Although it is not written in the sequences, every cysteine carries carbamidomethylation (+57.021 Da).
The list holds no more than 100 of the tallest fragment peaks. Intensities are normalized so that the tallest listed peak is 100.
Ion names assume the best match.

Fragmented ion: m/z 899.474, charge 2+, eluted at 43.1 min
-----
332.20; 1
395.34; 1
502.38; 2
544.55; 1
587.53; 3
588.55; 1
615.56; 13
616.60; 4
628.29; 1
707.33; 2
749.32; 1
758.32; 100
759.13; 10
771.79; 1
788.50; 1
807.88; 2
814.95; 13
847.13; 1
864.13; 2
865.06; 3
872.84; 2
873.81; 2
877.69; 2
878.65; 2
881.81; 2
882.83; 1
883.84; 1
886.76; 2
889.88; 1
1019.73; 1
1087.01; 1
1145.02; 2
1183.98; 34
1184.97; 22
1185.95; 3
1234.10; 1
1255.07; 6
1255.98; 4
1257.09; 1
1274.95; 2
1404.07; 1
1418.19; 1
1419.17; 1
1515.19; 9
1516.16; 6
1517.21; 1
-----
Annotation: 758.32 = y14²⁺ | 1183.98 = y11 | 1184.97 = y11 13C | 615.56 = b6 | 1515.19 = y14 | 1516.16 = y14 13C | 1255.07 = y12 | 1255.98 = y12 13C | 616.60 = b6 13C | 587.53 = a6 | 886.76 = y8
Hits:
1. GLLPYAPSLDTAGFFTK: confident
Chemical formula: C86H128N18O24 | Monoisotopic mass: 1796.9349 Da | Share of listed intensity explained: 73% | Specificity: one end was not made by the enzyme | Order not fixed by the main ion series: G1-L3, P4-Y5, P7-L9, D10-K17

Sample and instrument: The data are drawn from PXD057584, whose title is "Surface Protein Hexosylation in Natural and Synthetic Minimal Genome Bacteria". Species in the dataset: Mycoplasmoides genitalium G37 and Mycoplasma mycoides subsp. capri str. GM12. The sample was digested using trypsin. The experiment used LTQ Orbitrap Velos Pro as its mass spectrometer. Expect fragment mass errors of up to 0.5 m/z.